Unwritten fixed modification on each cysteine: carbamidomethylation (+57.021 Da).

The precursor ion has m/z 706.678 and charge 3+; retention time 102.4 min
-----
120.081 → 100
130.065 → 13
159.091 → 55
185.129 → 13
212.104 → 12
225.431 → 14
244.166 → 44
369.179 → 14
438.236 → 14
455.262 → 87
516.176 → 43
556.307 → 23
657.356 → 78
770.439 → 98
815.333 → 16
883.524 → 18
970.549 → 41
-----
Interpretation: IADPDGMDWFSIITTPNPK
Match probability: 99%
PTMs: none
Formula: C96H144N22O30S
Monoisotopic mass: 2117.0139 Da
Explained intensity: 92%
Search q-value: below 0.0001
Protein match: Cupin type-1 domain-containing protein (LOC101264181, A0A3Q7JQU3)
Position in protein: 290-308
Species: Solanum lycopersicum
Precursor neutral mass: 2117.012 Da
Stretches of unproven order: I1-A2, D3-F10, P16-N17, P18-K19
Peak annotations:
-----
120.081 → 100 imm(F)
130.065 → 13 none
159.091 → 55 imm(W)
185.129 → 13 b2+
212.104 → 12 int. PN
225.431 → 14 none
244.166 → 44 y2+
369.179 → 14 none
438.236 → 14 y4-NH3+
455.262 → 87 y4+
516.176 → 43 int. PDGMD
556.307 → 23 y5+
657.356 → 78 y6+
770.439 → 98 y7+
815.333 → 16 none
883.524 → 18 y8+
970.549 → 41 y9+
-----

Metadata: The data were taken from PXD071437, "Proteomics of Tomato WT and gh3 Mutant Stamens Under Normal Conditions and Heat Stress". This sample is of Solanum lycopersicum origin. Experimental condition: strain: Micro-Tom; material: stamens from 10 mm floral buds. The protease here was trypsin. Which instrument? Q Exactive.